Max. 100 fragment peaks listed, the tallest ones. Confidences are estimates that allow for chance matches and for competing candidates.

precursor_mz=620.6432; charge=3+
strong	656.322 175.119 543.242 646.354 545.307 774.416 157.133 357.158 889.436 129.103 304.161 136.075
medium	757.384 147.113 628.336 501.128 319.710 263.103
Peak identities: 175.119 y(1) +R, 304.161 y(2) +E, 545.307 y(4) +QL, 646.354 y(5) +T, 774.416 y(6) +Q, 889.436 y(7) +D, 656.322 b(6), 628.336 y(5)-H2O, 757.384 y(6)-NH3, 263.103 FD internal, 357.158 PGMA internal, 543.242 PGMAW internal
Peptide call: IPGMAWPAFDQTQLER - 90%
Modifications: none | Chemical formula: C84H126N22O24S | Error: +2.2 ppm | Bonds covered: 7 of 15 | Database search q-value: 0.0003

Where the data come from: The sample originates from Microbacterium sp. Sample conditions: strain: HG3. Protease for the digest: trypsin. For these measurements the instrument was Q Exactive HF.